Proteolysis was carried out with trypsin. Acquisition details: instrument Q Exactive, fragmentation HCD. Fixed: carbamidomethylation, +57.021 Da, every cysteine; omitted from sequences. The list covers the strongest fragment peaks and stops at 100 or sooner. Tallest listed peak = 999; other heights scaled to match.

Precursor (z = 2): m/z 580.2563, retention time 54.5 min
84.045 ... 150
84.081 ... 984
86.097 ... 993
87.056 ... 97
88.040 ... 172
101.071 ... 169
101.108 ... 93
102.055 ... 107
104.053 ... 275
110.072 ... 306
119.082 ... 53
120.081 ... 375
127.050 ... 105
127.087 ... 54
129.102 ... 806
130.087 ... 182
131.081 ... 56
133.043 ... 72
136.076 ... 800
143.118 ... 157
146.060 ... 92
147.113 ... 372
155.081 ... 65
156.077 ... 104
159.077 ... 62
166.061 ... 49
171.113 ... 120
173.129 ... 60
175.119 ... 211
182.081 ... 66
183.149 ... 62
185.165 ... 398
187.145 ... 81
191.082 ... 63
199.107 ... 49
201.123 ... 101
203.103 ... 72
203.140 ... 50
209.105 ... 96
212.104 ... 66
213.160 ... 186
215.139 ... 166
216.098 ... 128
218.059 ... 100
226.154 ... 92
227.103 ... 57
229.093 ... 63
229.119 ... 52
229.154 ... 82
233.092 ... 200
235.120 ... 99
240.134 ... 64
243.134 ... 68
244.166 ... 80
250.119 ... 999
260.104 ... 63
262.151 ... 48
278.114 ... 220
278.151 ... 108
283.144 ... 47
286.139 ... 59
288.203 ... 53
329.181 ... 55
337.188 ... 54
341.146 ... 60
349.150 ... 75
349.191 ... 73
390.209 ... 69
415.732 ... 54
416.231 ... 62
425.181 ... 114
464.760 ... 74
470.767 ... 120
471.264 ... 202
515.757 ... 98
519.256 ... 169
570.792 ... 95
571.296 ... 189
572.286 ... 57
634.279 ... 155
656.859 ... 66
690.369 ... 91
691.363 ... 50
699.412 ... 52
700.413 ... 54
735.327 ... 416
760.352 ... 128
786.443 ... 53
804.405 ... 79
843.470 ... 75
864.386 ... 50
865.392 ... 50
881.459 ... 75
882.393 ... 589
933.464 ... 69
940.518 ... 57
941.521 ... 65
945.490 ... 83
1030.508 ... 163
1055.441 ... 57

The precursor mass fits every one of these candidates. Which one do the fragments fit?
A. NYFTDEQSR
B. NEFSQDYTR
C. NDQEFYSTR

It's A: NYFTDEQSR. Count the b and y ions that match: 9 for A, 1 for B and 1 for C.

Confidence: confident
Peak labels: 84.045 E-H2O immonium; 87.056 a1; 88.040 D immonium; 101.071 Q immonium; 102.055 E immonium; 120.081 F immonium; 136.076 Y immonium; 175.119 y1; 250.119 a2; 260.104 b2-H2O; 262.151 y2; 278.114 b2; 390.209 y3; 425.181 b3; 519.256 y4; 634.279 y5; 735.327 y6; 864.386 y7-H2O; 865.392 y7-H2O 13C; 882.393 y7